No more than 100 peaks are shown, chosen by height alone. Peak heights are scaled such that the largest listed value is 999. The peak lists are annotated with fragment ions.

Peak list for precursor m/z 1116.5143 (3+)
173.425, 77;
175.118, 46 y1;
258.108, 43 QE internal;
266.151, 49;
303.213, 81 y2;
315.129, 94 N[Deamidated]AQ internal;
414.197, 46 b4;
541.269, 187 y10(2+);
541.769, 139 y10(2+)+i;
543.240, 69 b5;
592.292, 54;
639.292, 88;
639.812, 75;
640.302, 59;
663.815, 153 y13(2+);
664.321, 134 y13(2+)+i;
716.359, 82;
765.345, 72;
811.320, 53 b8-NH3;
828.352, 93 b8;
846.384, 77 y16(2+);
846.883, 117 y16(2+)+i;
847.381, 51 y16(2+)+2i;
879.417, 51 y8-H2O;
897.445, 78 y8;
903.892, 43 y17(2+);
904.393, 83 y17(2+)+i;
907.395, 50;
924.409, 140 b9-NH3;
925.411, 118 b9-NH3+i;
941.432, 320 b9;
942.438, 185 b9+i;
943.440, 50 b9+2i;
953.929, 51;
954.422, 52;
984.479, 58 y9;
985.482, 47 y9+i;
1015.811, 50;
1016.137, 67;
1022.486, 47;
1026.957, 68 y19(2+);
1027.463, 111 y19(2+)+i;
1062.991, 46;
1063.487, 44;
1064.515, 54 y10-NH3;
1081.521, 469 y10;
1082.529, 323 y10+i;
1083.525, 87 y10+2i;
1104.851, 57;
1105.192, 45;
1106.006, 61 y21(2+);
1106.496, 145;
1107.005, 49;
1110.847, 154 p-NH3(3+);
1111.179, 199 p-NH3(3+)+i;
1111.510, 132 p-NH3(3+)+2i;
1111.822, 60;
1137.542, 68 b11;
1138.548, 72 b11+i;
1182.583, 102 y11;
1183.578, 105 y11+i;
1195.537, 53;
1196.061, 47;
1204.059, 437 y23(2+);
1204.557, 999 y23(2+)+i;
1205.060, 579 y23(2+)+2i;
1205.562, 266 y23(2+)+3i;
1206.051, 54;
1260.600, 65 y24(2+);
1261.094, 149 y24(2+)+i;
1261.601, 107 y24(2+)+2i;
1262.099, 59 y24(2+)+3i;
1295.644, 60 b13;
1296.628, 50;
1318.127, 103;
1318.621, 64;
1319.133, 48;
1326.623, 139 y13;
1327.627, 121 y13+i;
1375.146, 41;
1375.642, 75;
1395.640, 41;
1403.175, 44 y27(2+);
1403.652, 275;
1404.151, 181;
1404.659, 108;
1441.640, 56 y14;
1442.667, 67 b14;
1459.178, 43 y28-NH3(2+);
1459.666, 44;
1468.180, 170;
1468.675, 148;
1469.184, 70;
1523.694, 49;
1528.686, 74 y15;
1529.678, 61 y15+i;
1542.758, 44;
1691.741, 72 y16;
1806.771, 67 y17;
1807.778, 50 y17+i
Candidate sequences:
- VN[Deamidated]AQEGNNLPVSAFVDYSDGSTPSGSSAYEKR, weak
- VNAQEGNN[Deamidated]LPVSAFVDYSDGSTPSGSSAYEKR, very weak
- VNAQEGN[Deamidated]NLPVSAFVDYSDGSTPSGSSAYEKR, very weak
Too few site-determining ions to place the modification firmly.
Protein: Pyruvate:ferredoxin oxidoreductase (nifJ, A0A3E2VL12)

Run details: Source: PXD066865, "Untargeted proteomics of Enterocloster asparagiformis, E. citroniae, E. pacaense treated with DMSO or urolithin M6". Sample details: material: cell lysate; treatment: vehicle (DMSO); time: 4 h. Digestion of the proteins employed trypsin. Run on Orbitrap Fusion.